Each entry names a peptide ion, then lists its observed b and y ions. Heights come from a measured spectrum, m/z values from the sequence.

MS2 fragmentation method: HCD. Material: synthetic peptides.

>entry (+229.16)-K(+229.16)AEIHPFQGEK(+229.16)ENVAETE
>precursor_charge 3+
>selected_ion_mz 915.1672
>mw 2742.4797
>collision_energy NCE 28
148.060, 2 "y1"; 249.108, 8 "y2"; 394.258, 10 "b3^2"; 450.800, 12 "b4^2"; 519.329, 100 "b5^2";
567.855, 6 "b6^2"; 587.428, 3 "b1"; 641.390, 21 "b7^2"; 705.419, 22 "b8^2"; 733.930, 5 "b9^2";
787.508, 20 "b3"; 798.451, 12 "b10^2"; 853.925, 46 "y13^2"; 900.592, 13 "b4"; 922.455, 7 "y14^2";
977.080, 4 "b11^2"; 978.997, 12 "y15^2"; 1037.651, 49 "b5"; 1041.601, 3 "b12^2"; 1183.675, 3 "b15^2";
1248.197, 3 "b16^2"; 1334.664, 8 "y10"; 1462.722, 4 "y11"; 1706.844, 9 "y13"

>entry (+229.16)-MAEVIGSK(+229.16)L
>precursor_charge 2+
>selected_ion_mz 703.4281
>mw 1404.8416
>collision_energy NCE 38
132.102, 1 "y1"; 361.211, 66 "b1"; 432.248, 39 "b2"; 489.360, 18 "y2"; 561.290, 100 "b3";
576.392, 21 "y3"; 633.413, 88 "y4"; 637.881, 23 "b8^2"; 660.359, 84 "b4"; 746.497, 56 "y5";
773.443, 46 "b5"; 830.464, 17 "b6"; 845.566, 31 "y6"; 917.496, 10 "b7"; 974.608, 17 "y7";
1045.646, 32 "y8"

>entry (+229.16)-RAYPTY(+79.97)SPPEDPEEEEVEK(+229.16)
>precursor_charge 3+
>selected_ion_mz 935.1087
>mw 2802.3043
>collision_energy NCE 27
376.276, 9 "y1"; 386.271, 3 "b1"; 409.740, 2 "b5^2"; 457.308, 2 "b2"; 505.318, 16 "y2";
531.255, 3 "b6^2"; 574.771, 8 "b7^2"; 604.387, 11 "y3"; 609.309, 19 "y8^2"; 620.372, 12 "b3";
623.297, 3 "b8^2"; 666.822, 1 "y9^2"; 733.429, 9 "y4"; 736.345, 10 "b10^2"; 779.870, 1 "y11^2";
793.858, 100 "b11^2"; 828.396, 28 "y12^2"; 842.385, 2 "b12^2"; 862.472, 10 "y5"; 871.912, 4 "y13^2";
906.906, 6 "b13^2"; 971.427, 10 "b14^2"; 991.515, 5 "y6"; 1035.948, 8 "b15^2"; 1061.502, 3 "b6";
1092.477, 6 "y16^2"; 1100.470, 9 "b16^2"; 1120.557, 3 "y7"; 1148.534, 11 "b7"; 1150.004, 5 "b17^2";
1214.525, 2 "b18^2"; 1217.610, 34 "y8"; 1332.637, 3 "y9"; 1471.682, 2 "b10"; 1586.709, 5 "b11"